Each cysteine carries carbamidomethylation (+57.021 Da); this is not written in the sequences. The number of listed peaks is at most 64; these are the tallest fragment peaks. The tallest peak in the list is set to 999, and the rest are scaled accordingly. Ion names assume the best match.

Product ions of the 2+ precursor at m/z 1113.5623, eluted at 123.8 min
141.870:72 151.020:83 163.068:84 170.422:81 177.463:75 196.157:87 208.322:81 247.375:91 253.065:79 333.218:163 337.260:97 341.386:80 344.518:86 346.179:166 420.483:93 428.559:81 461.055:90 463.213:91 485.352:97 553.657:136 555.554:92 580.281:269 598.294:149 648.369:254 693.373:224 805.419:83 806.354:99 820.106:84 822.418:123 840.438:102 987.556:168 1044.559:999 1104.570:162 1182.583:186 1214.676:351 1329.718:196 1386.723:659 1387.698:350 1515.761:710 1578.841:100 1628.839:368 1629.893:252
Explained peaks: 333.218 is y3, 648.369 is y5, 987.556 is y8, 1044.559 is y9, 1214.676 is y11, 1329.718 is y12, 1386.723 is y13, 1515.761 is y14, 1628.839 is y15, 598.294 is b5, 1182.583 is b11, 346.179 is b3-H2O, 580.281 is b5-H2O, 693.373 is b6-H2O, 822.418 is b7-H2O, 1104.570 is p-H2O++
Peptide: YTVSFIEGDGIGPEISK[Succinyl]SVK
Posterior probability: 90%
Mods: succinylation on K17
Mass error: -0.1 ppm
Protein match: Isocitrate dehydrogenase [NAD] subunit 2, mitochondrial (IDH2, P28241)
Residues: 37-56

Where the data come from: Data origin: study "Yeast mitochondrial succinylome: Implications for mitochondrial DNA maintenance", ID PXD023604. Sampled organism(s): Saccharomyces cerevisiae. Mitoplast proteins acetone-precipitated, reduced, alkylated, trypsin-digested, oxidised with H2O2, C18 SPE; 5% kept for protein background, 95% enriched with anti-succinyllysine antibody resin; LC-MS/MS on LTQ Orbitrap Elite. Recorded for this sample: material: mitochondria (mitoplasts); genotype: wild type; extract: anti-succinyllysine enrichment. The proteins were cleaved with trypsin. Setup: LTQ Orbitrap Elite, HCD.